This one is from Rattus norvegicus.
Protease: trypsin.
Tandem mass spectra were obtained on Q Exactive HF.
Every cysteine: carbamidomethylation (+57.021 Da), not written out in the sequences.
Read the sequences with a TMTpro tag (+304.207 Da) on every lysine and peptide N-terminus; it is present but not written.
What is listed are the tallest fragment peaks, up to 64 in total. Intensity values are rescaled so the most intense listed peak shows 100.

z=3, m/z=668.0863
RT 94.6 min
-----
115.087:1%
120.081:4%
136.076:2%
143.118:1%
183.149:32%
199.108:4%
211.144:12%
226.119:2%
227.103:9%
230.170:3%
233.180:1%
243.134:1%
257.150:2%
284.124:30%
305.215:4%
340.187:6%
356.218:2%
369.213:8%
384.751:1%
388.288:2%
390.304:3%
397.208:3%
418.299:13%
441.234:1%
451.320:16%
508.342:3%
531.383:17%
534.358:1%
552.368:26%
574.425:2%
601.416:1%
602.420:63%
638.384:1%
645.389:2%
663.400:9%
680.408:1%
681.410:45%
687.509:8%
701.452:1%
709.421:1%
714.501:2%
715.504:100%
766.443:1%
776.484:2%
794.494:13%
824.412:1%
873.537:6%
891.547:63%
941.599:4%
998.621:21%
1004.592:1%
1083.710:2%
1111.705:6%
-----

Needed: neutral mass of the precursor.
First m/z − 1.00728, then × 3: 2001.237 Da.

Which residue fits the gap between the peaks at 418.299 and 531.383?
Observed 113.084, residue mass 113.084, matched to leucine or isoleucine (L/I).

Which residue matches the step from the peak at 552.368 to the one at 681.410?
For a gap of 129.042, the match is glutamate (E), with residue mass 129.043.

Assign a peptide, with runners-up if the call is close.
LIAIPEGIPIETK (prob. 99%)

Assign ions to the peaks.
internal IP-28 at 183.149, internal PE-28 at 199.108, internal IP at 211.144, internal PE at 227.103, internal IE at 243.134, internal PEG at 284.124, intact tag at 305.215, internal IPE at 340.187, a1 at 390.304, internal IPEG at 397.208, b1 at 418.299, internal PIET at 441.234, y1 at 451.320, b2 at 531.383, y2-18 at 534.358, y2 at 552.368, a3 at 574.425, b3 at 602.420, y3-18 at 663.400, y3 at 681.410, a4 at 687.509, b4 at 715.504, y4-18 at 776.484, y4 at 794.494, y5-18 at 873.537, y5 at 891.547, b6 at 941.599, b7 at 998.621, a8 at 1083.710, b8 at 1111.705

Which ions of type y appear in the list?
y1, y2, y3, y4 and y5.

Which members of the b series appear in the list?
b1, b2, b3, b4, b6, b7 and b8.